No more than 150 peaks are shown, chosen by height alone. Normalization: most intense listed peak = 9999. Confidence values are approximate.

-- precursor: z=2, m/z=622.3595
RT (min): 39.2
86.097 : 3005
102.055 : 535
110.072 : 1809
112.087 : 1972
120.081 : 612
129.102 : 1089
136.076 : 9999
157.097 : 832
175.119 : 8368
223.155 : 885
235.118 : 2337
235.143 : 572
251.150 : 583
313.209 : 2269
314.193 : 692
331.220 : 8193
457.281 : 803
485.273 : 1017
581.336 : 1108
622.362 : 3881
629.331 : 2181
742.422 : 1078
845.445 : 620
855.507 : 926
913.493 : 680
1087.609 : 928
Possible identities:
- VGTNLLSIDRR (confidence 90%)
Formula: C52H94N18O17
Error: +0.0 ppm
Explained intensity: 67%
Bond coverage: 4 of 10
Observed mass: 1242.704 Da
Peak identities:
| m/z | ion |
|---|---|
| 175.119 | y1 |
| 331.220 | y2 |
| 622.362 | precursor++ |
| 86.097 | Imm-L/I |
| 313.209 | y2-H2O |
| 629.331 | y5-NH3 |
| 112.087 | Imm-R-NH3 |
| 581.336 | b6-NH3 |
| 129.102 | a2 |
| 742.422 | y6-NH3 |
| 485.273 | b5 |
| 1087.609 | y9 |
| 855.507 | y7-NH3 |
| 157.097 | b2 |
| 314.193 | y2-NH3 |
| 913.493 | b9 |

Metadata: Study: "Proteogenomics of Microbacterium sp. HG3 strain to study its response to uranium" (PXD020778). The sample was taken from Microbacterium sp. Recorded for this sample: strain: HG3. Peptides were produced with trypsin as the protease. Tandem mass spectra were obtained on Q Exactive HF.